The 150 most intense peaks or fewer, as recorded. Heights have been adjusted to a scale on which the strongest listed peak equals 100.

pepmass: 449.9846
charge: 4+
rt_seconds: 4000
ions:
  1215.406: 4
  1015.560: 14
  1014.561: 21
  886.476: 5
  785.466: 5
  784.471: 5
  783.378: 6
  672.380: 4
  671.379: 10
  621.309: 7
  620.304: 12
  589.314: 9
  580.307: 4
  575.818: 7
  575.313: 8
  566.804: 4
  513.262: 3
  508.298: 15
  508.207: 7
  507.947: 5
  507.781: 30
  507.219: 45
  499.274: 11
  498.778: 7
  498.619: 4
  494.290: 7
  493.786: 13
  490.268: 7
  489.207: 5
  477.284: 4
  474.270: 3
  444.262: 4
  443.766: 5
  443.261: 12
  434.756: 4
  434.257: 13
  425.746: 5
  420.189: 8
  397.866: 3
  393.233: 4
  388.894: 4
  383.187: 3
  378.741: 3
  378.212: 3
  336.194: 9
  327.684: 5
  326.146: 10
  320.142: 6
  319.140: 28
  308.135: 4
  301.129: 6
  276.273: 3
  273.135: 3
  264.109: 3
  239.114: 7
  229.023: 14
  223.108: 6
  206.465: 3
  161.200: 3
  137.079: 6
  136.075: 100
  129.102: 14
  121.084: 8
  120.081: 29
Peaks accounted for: y2 319.14, y3 420.19, y4 507.22, y5 620.30, y6 783.38, b6 671.38, b6 2+ 336.19, b7 784.47, b8 2+ 443.26, b9 1014.56, b9 2+ 507.78, b10 2+ 589.31, y2-H2O 301.13, y4-H2O 489.21, y6-H2O 2+ 383.19, b6-NH3 2+ 327.68, b8-H2O 2+ 434.26, b9-H2O 2+ 498.78, b9-NH3 2+ 499.27, b10-H2O 2+ 580.31, int TH 239.11, int STH-H2O 308.14, int STH 326.15, imm Y 136.08, imm Y M+1 137.08, y2 M+1 320.14, b8-H2O 2+ M+1 434.76, b8 2+ M+1 443.77, y5 M+1 621.31, b6 M+1 672.38, b9 M+1 1015.56
Likeliest peptide: KLSRADLTEYLSTHY (secure)
Modifications: none; Molecular formula: C80H125N21O26; Theoretical neutral mass: 1795.9105 Da; Precursor error: -0.6 ppm; Share of listed intensity explained: 66%; Protein match: Cytochrome b-c1 complex subunit 1, mitochondrial (UQCRC1, P31930); Position in protein: 210-224; Taxon: Homo sapiens; Neutral mass: 1795.909 Da; Order not shown by the fragments: K1-D6, H14-Y15

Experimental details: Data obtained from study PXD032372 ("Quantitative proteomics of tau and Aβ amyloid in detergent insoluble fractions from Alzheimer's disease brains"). The sample analysed here came from Homo sapiens. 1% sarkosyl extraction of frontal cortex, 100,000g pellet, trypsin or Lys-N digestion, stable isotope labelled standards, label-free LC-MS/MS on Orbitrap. Enzyme used for proteolysis: Lys-N. The peptide ions were fragmented by HCD; the mass spectrometer was Orbitrap Eclipse.